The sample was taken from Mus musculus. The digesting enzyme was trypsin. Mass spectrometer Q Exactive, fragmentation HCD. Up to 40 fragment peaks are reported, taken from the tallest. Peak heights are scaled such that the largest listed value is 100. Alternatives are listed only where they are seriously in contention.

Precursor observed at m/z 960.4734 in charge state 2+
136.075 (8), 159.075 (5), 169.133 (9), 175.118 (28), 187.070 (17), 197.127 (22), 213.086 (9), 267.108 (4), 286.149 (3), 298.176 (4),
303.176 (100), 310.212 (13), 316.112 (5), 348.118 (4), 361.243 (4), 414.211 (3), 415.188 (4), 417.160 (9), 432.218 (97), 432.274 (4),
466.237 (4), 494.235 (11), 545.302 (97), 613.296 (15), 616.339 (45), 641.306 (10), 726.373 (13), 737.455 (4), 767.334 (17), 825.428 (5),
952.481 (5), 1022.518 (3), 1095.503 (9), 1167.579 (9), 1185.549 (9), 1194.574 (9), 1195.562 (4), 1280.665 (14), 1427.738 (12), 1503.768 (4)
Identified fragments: 159.075: a2+, 169.133: internal-PV-CO, 175.118: y1+, 187.070: b2+, 197.127: internal-PV, 286.149: y2-NH3+, 298.176: internal-TPV, 303.176: y2+, 310.212: internal-PVI, 316.112: b3+, 414.211: y3-H2O+, 415.188: y3-NH3+, 417.160: b4+, 432.218: y3+, 545.302: y4+, 616.339: y5+, 767.334: y6+, 825.428: b8+, 1022.518: b11-H2O+, 1095.503: y10+, 1194.574: y11+, 1503.768: y14+
Candidate sequences:
1) GEETPVIVGSALC(+47.98)ALEQR	very likely
Precursor error: +0.9 ppm
Cleavages seen: 11 of 17
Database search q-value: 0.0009
Species: Mus musculus
Observed mass: 1918.932 Da
Order not shown by the fragments: G1-E2, P5-I7, G9-L12